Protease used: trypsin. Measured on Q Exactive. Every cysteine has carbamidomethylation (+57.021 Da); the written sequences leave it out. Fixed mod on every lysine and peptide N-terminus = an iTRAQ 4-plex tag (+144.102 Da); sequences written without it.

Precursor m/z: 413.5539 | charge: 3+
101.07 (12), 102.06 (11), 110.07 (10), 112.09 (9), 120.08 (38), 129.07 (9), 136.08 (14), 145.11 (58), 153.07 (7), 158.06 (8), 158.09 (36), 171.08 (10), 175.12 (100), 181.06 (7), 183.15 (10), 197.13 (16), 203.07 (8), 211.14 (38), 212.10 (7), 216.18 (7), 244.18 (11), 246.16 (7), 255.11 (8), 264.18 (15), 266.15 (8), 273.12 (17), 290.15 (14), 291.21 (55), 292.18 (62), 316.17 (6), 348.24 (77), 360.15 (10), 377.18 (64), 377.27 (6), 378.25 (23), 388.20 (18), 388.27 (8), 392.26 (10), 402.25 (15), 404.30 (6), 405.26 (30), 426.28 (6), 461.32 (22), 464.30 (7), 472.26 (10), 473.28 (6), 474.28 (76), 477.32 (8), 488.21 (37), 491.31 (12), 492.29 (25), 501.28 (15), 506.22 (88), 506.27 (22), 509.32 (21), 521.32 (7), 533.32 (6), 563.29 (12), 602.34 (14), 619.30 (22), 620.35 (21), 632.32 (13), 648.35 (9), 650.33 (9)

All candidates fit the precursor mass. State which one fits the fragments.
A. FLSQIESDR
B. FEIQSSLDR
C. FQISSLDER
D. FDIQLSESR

FLSQIESDR, labeled A.

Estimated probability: 0.99
Interpreted peaks:
imm Q 101.07
imm E 102.06
imm R-NH3 112.09
imm F 120.08
whole tag 145.11
y1-NH3 158.09
y1 175.12
internal SD 203.07
a1 264.18
y2-NH3 273.12
y2 290.15
b1 292.18
y3-NH3 360.15
y3 377.18
a2 377.27
b2 405.26
a3 464.30
b3-H2O 474.28
y4-H2O 488.21
b3 492.29
y4 506.22
b4-H2O 602.34
y5 619.30
b4 620.35